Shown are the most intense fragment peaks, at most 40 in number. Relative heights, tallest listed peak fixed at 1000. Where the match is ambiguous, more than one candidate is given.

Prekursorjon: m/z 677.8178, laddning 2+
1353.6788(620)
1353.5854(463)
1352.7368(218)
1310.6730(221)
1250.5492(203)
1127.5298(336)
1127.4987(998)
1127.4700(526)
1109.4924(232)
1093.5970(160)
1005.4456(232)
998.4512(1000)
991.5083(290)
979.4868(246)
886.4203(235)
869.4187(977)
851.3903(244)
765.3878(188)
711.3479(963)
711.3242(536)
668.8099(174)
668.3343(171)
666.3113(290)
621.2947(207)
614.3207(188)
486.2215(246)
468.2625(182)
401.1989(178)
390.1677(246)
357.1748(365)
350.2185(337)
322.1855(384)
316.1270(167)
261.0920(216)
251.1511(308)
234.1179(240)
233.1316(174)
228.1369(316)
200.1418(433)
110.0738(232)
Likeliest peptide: NLEEGTPYEFR 99%
PTMs: none; Calculated monoisotopic mass: 1353.6201 Da; Precursor error: +0.7 ppm; Matched intensity: 47%; Bond coverage: 5 of 10; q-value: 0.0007; Protein match: Twitchin (TcWFU_001166, A0ABR4QJM0); Protein positions: 4160-4170; Order not shown by the fragments: N1-L2, G5-T6, P7-E9, F10-R11
Identified fragments:
* 200.1418 = a2+
* 228.1369 = b2+
* 322.1855 = y2+
* 357.1748 = b3+
* 390.1677 = PYE internal
* 486.2215 = b4+
* 668.8099 = parent-H2O++
* 711.3479 = y5+
* 851.3903 = y7-H2O+
* 869.4187 = y7+
* 998.4512 = y8+
* 1109.4924 = y9-H2O+
* 1127.4987 = y9+

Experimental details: The analysed material came from Taenia hydatigena. Digestion enzyme: trypsin. The experiment used TripleTOF 5600 as its mass spectrometer.